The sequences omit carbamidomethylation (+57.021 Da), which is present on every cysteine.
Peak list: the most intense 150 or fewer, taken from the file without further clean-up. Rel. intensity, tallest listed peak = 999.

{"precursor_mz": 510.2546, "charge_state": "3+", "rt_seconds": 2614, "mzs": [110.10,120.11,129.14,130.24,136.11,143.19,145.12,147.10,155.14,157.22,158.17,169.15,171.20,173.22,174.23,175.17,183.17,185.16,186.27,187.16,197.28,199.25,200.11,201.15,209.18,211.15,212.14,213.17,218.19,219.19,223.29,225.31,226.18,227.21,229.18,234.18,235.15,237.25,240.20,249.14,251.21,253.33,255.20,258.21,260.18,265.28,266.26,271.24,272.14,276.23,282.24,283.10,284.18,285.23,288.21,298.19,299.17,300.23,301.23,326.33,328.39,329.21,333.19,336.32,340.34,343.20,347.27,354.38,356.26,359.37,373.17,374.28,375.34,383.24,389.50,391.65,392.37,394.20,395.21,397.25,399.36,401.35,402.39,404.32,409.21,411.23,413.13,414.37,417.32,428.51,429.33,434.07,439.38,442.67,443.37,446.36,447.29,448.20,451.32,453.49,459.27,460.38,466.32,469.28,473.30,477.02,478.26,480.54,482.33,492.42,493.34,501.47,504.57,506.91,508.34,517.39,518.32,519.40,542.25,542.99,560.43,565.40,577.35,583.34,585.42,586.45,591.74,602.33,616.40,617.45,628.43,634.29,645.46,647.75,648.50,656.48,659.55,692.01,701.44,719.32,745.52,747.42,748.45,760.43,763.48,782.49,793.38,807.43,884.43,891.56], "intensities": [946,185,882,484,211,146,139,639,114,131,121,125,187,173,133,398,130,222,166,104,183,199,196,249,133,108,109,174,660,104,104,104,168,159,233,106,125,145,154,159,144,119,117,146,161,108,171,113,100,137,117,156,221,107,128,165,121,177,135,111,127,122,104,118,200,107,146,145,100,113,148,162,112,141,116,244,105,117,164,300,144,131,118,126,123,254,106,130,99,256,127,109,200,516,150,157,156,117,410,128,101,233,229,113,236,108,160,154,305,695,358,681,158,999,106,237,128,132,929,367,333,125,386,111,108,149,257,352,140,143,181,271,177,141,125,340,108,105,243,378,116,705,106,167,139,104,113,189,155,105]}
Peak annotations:
147.10 → y1 +K
218.19 → y2 +A
347.27 → y3 +E
446.36 → y4 +V
517.39 → y5 +A
645.46 → y6 +Q
782.49 → y7 +H
477.02 → y9++ +GL
577.35 → b4
634.29 → b5 +G
747.42 → b6 +L
374.28 → b6++
884.43 → b7 +H
442.67 → b7++
506.91 → b8++ +Q
542.25 → b9++ +A
656.48 → b11++ +VE
692.01 → b12++ +A
129.14 → a1 or y1-H2O
110.10 → Imm-H
748.45 → b6 isotope
Assignment: RW(diox)SDGLHQAVEAK (prob. 85%)
Precursor mass error: -0.7 ppm | Intensity explained: 28% | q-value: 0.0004 | Measured neutral mass: 1527.742 Da | Residues whose order the peaks leave open: R1-D4

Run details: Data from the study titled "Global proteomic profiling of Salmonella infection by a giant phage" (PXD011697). organism=Salmonella phage SPN3US. Conditions of this sample: material: cells; medium: M9CA medium with glucose. The protease used was trypsin. The mass spectrometer used for acquisition was Orbitrap Fusion Lumos. MS2 resolution: low (0.5 m/z tolerance).